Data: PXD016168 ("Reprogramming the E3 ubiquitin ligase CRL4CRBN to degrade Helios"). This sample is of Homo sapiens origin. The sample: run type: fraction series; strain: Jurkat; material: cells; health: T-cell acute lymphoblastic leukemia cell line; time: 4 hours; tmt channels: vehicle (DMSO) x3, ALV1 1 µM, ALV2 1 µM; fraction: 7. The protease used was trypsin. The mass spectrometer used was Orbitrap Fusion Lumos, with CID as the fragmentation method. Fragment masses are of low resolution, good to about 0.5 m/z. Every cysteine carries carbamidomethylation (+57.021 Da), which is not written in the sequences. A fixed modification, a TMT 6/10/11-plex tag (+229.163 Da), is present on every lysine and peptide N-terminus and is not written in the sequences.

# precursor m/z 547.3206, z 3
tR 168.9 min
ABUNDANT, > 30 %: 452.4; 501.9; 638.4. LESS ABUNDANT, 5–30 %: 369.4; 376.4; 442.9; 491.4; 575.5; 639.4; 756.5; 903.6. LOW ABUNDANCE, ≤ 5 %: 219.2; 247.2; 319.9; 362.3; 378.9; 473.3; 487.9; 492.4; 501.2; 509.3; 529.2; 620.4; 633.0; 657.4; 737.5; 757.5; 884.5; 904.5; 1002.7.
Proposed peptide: QEVAVFVFDK (99%)
Modified residues: only the fixed ones
Error: +0.8 ppm
Explained intensity: 93%
Bond coverage: 6 of 9
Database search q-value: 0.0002
Protein's organism: Homo sapiens
Neutral mass: 1638.940 Da
Order not fixed by the main ion series: Q1-A4
Fragment annotation: 501.9 -> b7²⁺ | 638.4 -> y3 | 452.4 -> b6²⁺ | 491.4 -> y2 | 575.5 -> b8²⁺ | 903.6 -> b6 | 756.5 -> b5 | 376.4 -> y1 | 442.9 -> y5²⁺ | 369.4 -> y4²⁺ | 620.4 -> y3-H2O | 737.5 -> y4 | 378.9 -> b5²⁺ | 1002.7 -> b7 | 319.9 -> y3²⁺ | 657.4 -> b4 | 904.5 -> b6 isotope | 757.5 -> b5 isotope | 884.5 -> y5